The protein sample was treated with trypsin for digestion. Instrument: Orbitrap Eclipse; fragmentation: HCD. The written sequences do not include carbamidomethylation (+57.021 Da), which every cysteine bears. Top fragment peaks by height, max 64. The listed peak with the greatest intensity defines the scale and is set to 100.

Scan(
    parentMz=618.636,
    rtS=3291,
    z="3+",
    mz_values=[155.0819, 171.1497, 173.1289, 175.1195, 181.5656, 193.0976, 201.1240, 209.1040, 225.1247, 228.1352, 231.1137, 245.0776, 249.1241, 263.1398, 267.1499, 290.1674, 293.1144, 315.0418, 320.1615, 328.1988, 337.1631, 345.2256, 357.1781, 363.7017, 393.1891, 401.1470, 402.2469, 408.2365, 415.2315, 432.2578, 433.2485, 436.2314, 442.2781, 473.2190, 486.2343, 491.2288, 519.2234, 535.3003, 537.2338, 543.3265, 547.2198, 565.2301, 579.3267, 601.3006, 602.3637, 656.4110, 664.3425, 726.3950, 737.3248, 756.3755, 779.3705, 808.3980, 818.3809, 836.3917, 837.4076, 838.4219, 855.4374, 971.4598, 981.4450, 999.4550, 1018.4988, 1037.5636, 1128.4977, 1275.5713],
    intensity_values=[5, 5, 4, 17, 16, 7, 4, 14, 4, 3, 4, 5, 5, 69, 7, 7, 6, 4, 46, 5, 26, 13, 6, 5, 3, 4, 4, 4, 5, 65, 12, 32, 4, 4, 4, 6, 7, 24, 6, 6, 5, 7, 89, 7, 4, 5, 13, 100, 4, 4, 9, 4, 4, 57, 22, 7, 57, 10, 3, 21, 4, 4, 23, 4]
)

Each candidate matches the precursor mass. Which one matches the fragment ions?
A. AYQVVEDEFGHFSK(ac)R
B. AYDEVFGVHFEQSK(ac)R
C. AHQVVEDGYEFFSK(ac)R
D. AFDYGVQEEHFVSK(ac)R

Choose C, AHQVVEDGYEFFSK(ac)R. How many b and y ions match? 6 for A, 3 for B, 19 for C and 6 for D.

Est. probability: 99%
Peak assignments:
m/z 175.1195: y1
m/z 209.1040: b2
m/z 228.1352: int QV
m/z 245.0776: int ED
m/z 290.1674: y4(2+)
m/z 293.1144: int YE
m/z 328.1988: y2-NH3
m/z 337.1631: b3
m/z 345.2256: y2
m/z 363.7017: y5(2+)
m/z 408.2365: a4
m/z 415.2315: y3-NH3
m/z 432.2578: y3
m/z 436.2314: b4
m/z 491.2288: b9-H2O(2+)
m/z 535.3003: b5
m/z 579.3267: y4
m/z 664.3425: b6
m/z 726.3950: y5
m/z 779.3705: b7
m/z 808.3980: a8
m/z 818.3809: b8-H2O
m/z 836.3917: b8
m/z 855.4374: y6
m/z 971.4598: a9
m/z 981.4450: b9-H2O
m/z 999.4550: b9
m/z 1018.4988: y7
m/z 1128.4977: b10
m/z 1275.5713: b11